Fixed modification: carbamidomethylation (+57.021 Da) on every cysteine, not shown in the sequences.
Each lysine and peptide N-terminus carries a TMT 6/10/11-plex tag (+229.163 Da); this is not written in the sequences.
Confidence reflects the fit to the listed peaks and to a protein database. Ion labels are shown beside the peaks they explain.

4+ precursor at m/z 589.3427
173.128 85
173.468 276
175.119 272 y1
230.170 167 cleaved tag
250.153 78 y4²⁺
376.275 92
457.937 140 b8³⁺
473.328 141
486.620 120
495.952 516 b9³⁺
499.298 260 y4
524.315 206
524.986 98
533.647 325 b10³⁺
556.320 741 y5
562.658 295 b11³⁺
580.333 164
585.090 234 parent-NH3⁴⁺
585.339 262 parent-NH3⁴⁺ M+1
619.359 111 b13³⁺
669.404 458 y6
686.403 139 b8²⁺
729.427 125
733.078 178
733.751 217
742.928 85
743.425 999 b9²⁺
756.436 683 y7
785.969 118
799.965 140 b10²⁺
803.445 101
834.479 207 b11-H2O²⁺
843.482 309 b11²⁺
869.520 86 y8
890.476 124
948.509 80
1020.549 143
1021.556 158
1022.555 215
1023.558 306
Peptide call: KTTRPAQ(+0.98)ENISLGPQVR (confidence 0.70) / KTTRPAQEN(+0.98)ISLGPQVR (confidence 0.10) / something unlisted (confidence 0.20)
The fragments leave the site open.

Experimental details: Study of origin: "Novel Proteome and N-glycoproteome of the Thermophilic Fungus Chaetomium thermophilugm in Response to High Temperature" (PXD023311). Organism(s): Thermochaetoides thermophila. Recorded for this sample: strain: CGMCC 3.17990; material: mycelium; medium: CCM medium; time: 3 days growth; temperature: 30, 50 and 55 °C mixed in one TMT set; fraction: 15. Proteins were subjected to digestion with trypsin. Instrument and fragmentation method: Q Exactive Plus, HCD.